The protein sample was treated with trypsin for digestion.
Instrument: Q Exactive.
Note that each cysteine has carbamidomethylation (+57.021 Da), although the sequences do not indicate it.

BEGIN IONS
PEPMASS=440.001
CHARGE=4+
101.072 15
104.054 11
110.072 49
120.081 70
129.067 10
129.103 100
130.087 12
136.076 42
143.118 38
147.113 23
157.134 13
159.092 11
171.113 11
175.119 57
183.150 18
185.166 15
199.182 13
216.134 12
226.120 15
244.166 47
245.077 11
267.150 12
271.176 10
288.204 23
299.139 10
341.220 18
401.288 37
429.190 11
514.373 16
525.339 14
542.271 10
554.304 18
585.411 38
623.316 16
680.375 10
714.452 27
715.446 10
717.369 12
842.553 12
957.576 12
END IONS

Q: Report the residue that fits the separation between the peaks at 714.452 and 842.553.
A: They sit 128.101 apart, and that matches lysine (K) (residue mass 128.095).

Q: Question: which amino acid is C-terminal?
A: Residue: arginine (R).

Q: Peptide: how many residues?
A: The peptide is 16 residues long.

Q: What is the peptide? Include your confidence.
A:
  AGLSKDEVDKEAILLR: 99%

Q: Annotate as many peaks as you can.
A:
175.119,y1 +R
288.204,y2 +L
401.288,y3 +L
514.373,y4 +I
585.411,y5 +A
714.452,y6 +E
842.553,y7 +K
957.576,y8 +D
129.067,b2 +AG
271.176,y2-NH3
101.072,a2